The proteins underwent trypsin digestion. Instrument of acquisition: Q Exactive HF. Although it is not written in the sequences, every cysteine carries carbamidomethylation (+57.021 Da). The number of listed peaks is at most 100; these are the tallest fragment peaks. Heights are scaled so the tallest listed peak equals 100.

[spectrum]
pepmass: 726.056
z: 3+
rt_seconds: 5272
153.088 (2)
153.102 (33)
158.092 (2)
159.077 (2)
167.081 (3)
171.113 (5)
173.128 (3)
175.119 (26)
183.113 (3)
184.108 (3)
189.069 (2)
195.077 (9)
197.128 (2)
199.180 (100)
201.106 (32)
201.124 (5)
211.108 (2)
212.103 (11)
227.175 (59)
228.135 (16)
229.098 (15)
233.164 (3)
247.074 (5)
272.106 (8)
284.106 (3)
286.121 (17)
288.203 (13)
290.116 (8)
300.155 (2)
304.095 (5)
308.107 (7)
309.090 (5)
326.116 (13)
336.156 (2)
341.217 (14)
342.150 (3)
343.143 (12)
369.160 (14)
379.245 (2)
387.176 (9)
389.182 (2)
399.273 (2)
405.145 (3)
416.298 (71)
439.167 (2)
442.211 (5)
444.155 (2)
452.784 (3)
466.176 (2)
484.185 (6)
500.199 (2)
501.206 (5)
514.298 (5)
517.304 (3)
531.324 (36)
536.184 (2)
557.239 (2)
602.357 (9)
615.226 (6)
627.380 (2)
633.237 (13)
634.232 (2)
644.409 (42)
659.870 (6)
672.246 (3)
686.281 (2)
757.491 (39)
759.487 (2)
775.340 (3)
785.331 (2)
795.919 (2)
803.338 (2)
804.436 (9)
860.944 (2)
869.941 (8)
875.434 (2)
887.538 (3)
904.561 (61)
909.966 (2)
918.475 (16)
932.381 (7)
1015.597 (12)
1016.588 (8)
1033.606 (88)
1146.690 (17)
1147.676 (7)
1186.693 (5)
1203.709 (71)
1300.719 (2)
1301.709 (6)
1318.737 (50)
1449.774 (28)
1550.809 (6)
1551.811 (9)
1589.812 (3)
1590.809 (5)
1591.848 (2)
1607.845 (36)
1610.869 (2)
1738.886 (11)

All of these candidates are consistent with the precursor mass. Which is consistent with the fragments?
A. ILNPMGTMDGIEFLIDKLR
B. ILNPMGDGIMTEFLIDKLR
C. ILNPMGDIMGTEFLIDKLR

A: ILNPMGTMDGIEFLIDKLR.

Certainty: 99%
Assignments: {"158.092": "y1-NH3", "159.077": "internal-GT", "171.113": "internal-GI", "175.119": "y1", "184.108": "internal-NP-CO", "189.069": "internal-MG", "199.180": "a2", "201.106": "internal-PM-CO", "212.103": "internal-NP", "227.175": "b2", "228.135": "internal-LN", "229.098": "internal-PM", "247.074": "internal-MD", "272.106": "internal-MGT-H2O", "286.121": "internal-PMG", "288.203": "y2", "290.116": "internal-MGT", "300.155": "internal-GIE", "304.095": "internal-MDG", "341.217": "b3", "343.143": "internal-NPM", "379.245": "y6++", "399.273": "y3-NH3", "405.145": "internal-GTMD", "416.298": "y3", "452.784": "y7++", "514.298": "y4-NH3", "517.304": "y8++", "531.324": "y4", "602.357": "y10++", "627.380": "y5-NH3", "633.237": "internal-PMGTMD", "644.409": "y5", "659.870": "y11++", "757.491": "y6", "795.919": "y14-NH3++", "860.944": "y15-H2O++", "869.941": "y15++", "887.538": "y7-NH3", "904.561": "y7", "909.966": "y16-NH3++", "918.475": "y16++", "1015.597": "y8-H2O", "1033.606": "y8", "1146.690": "y9", "1203.709": "y10", "1300.719": "y11-H2O", "1301.709": "y11-NH3", "1318.737": "y11", "1449.774": "y12", "1550.809": "y13", "1551.811": "y13 M+1", "1590.809": "y14-NH3", "1607.845": "y14", "1738.886": "y15"}